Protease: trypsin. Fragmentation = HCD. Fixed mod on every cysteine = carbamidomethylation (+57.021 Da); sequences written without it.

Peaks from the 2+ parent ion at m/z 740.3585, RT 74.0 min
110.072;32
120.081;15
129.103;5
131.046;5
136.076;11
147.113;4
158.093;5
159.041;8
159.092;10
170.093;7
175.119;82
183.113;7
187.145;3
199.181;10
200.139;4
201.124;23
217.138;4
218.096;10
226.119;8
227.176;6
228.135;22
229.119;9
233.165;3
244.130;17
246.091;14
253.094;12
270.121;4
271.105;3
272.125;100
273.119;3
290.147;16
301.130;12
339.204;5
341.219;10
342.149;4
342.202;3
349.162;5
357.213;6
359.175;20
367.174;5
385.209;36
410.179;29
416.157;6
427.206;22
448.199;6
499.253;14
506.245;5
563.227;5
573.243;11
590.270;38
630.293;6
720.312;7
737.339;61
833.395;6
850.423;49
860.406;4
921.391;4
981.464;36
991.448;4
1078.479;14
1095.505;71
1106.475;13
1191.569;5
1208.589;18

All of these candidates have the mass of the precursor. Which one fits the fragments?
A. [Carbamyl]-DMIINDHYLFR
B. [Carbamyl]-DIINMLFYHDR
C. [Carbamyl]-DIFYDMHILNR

B, which is [Carbamyl]-DIINMLFYHDR. How many b and y ions match? 4 for A, 14 for B and 6 for C.

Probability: 99%
Fragment ions:
110.072 H immonium
120.081 F immonium
131.046 a1
136.076 Y immonium
158.093 y1-NH3
159.041 b1
175.119 y1
199.181 internal II-CO
200.139 internal IN-CO
218.096 internal NM-CO
227.176 internal II
228.135 internal IN
244.130 a2
246.091 internal NM
253.094 internal HD
272.125 b2
273.119 y2-NH3
290.147 y2
301.130 internal YH
341.219 internal IIN
357.213 a3
359.175 internal INM
385.209 b3
410.179 y3-NH3
416.157 internal YHD
427.206 y3
448.199 internal FYH
499.253 b4
506.245 internal NMLF
563.227 internal FYHD
573.243 y4-NH3
590.270 y4
630.293 b5
720.312 y5-NH3
737.339 y5
833.395 y6-NH3
850.423 y6
981.464 y7
1078.479 y8-NH3
1095.505 y8
1191.569 y9-NH3
1208.589 y9